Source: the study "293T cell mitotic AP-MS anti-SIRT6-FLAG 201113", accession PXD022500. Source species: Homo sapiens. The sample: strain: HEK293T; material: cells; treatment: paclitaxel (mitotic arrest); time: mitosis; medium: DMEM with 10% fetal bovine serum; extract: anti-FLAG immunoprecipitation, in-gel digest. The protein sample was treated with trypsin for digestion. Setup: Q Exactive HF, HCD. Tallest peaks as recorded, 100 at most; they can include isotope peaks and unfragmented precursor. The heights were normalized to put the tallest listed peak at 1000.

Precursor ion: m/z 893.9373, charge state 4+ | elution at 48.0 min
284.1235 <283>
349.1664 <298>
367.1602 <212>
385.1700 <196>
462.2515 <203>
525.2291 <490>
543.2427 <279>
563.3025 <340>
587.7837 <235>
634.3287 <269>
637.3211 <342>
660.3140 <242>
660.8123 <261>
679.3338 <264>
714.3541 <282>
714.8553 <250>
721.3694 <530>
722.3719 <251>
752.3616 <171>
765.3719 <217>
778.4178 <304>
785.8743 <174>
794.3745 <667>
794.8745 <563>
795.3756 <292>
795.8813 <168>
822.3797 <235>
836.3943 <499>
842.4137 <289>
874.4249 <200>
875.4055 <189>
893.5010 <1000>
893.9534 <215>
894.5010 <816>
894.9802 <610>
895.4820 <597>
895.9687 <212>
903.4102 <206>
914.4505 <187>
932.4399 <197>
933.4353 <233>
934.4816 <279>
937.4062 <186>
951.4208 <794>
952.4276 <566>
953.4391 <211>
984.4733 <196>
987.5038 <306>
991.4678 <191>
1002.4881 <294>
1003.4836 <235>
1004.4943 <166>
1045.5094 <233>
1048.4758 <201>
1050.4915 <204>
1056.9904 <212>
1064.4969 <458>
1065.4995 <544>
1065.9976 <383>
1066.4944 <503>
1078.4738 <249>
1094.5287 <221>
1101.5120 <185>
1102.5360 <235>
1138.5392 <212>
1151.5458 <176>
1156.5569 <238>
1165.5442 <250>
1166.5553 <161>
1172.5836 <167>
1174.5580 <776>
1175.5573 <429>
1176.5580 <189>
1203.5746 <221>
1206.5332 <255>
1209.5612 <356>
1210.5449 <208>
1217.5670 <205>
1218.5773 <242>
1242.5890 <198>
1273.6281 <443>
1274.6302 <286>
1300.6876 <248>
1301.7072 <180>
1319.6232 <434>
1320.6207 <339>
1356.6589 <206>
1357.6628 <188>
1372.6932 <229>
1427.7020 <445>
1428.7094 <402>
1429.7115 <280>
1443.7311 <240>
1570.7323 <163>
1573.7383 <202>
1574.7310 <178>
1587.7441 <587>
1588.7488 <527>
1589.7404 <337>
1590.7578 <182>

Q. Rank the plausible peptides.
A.
#1 LASPSGSTSSGLEVVAPEGTSAPGGGPGTLDDSATIC[Carbamidomethyl]R[Methyl]	90%

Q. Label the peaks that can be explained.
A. {"284.1235": "internal-PEG", "349.1664": "y2", "385.1700": "internal-PEGT", "462.2515": "y3", "543.2427": "internal-PEGTSA", "563.3025": "y4", "634.3287": "y5", "660.3140": "y12++", "660.8123": "y12++ M+1", "721.3694": "y6", "722.3719": "y6 M+1", "785.8743": "y16-NH3++", "794.3745": "y16++", "794.8745": "y16++ M+1", "795.3756": "y16++ M+2", "795.8813": "y16++ M+3", "836.3943": "y7", "875.4055": "b10", "932.4399": "b11", "933.4353": "b11 M+1", "951.4208": "y8", "952.4276": "y8 M+1", "953.4391": "y8 M+2", "1045.5094": "b12", "1056.9904": "y22-NH3++", "1064.4969": "y9", "1065.4995": "y22++", "1065.9976": "y22++ M+1", "1066.4944": "y22++ M+2", "1156.5569": "b13-H2O", "1165.5442": "y10", "1166.5553": "y10 M+1", "1174.5580": "b13", "1175.5573": "b13 M+1", "1176.5580": "b13 M+2", "1273.6281": "b14", "1274.6302": "b14 M+1", "1319.6232": "y12", "1320.6207": "y12 M+1", "1372.6932": "b15", "1427.7020": "y30-H2O++", "1443.7311": "b16", "1570.7323": "y16-NH3", "1587.7441": "y16", "1588.7488": "y16 M+1", "1589.7404": "y16 M+2"}

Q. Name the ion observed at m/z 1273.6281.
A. That's b14 at m/z 1273.6281, in other words the first 14 residues (LASPSGSTSSGLEV), charge 1+.

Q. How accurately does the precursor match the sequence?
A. Calculation gives m/z 893.9310, hence an error of +7.1 ppm.

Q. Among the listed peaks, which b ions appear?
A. b10, b11, b12, b13, b14, b15 and b16.

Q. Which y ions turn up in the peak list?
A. y2, y3, y4, y5, y6, y7, y8, y9, y10, y12, y16 and y22.